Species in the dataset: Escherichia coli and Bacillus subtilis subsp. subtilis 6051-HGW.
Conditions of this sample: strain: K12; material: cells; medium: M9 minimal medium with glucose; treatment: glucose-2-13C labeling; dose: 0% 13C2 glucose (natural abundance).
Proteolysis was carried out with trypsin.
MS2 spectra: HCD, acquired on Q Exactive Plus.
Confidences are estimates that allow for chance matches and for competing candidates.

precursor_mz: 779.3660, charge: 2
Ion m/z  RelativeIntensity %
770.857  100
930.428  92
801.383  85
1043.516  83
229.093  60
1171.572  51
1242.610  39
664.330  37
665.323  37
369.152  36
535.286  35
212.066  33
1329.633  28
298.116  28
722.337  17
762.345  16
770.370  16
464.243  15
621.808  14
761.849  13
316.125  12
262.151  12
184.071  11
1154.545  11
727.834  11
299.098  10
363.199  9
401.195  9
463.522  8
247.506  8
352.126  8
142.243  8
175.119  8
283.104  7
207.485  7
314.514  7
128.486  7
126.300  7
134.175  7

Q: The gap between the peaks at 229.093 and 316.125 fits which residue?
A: Difference 87.032, in line with serine (S) (residue mass 87.032).

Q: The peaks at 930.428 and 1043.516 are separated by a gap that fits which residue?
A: With a residue mass of 113.084, leucine or isoleucine (L/I) matches the gap of 113.088.

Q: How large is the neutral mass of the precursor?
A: Taking the proton mass 1.00728 off the m/z and then multiplying by 2 gives 1556.717 Da.

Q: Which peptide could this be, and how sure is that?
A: NNSAQLEHEATTSR
Match probability: 0.99

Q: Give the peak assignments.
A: 175.119 (y1) | 212.066 (b2-NH3) | 229.093 (b2) | 262.151 (y2) | 298.116 (b3-H2O) | 299.098 (b3-NH3) | 316.125 (b3) | 363.199 (y3) | 369.152 (b4-H2O) | 401.195 (y7^2+) | 464.243 (y4) | 535.286 (y5) | 621.808 (y11^2+) | 664.330 (y6) | 665.323 (y12^2+) | 722.337 (y13^2+) | 770.370 (precursor-H2O^2+) | 770.857 (precursor-NH3^2+) | 801.383 (y7) | 930.428 (y8) | 1043.516 (y9) | 1154.545 (y10-NH3) | 1171.572 (y10) | 1242.610 (y11) | 1329.633 (y12)

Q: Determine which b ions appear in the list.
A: b2 and b3.